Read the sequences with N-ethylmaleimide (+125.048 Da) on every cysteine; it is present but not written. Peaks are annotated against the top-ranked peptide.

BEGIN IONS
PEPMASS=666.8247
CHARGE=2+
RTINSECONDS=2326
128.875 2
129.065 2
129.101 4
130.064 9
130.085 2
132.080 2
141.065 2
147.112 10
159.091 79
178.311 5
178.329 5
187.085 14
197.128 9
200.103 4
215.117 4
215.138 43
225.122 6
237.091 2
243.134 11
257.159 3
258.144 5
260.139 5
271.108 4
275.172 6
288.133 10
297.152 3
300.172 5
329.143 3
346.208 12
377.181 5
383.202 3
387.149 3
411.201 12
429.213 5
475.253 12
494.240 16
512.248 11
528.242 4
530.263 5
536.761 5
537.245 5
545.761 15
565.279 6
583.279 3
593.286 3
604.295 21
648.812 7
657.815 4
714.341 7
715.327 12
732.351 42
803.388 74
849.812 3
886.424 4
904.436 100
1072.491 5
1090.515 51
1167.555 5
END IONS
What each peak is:
* 129.101 = y1-18
* 130.085 = y1-17
* 147.112 = y1
* 159.091 = W immonium
* 200.103 = AQ internal
* 215.138 = a2
* 225.122 = b2-18
* 243.134 = b2
* 257.159 = y2-18
* 258.144 = y2-17
* 260.139 = WT-28 internal
* 275.172 = y2
* 288.133 = WT internal
* 300.172 = LW internal
* 329.143 = AQE internal
* 346.208 = y3
* 387.149 = QEE internal
* 411.201 = b3-18
* 429.213 = b3
* 475.253 = y4
* 512.248 = b4-18
* 530.263 = b4
* 536.761 = y9-18^2
* 537.245 = y9-17^2
* 545.761 = y9^2
* 604.295 = y5
* 657.815 = precursor-18^2
* 714.341 = y6-18
* 715.327 = y6-17
* 732.351 = y6
* 803.388 = y7
* 886.424 = y8-18
* 904.436 = y8
* 1090.515 = y9
First choice: ELWTAQEEAQK [very strong, 99%]
Elemental formula: C58H89N15O21 | Theoretical neutral mass: 1331.6357 Da | Mass error: -0.7 ppm | Matched intensity: 83% | Backbone bonds with an ion: 9 of 10 | Stretches of unproven order: E1-L2

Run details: Species listed for the study: Yarrowia lipolytica and Rhodotorula toruloides. The sample: strain: IFO0880; material: cells; method: label-free data-dependent acquisition, Orbitrap Fusion Lumos. Digestion protease: trypsin. Precursors were fragmented using HCD.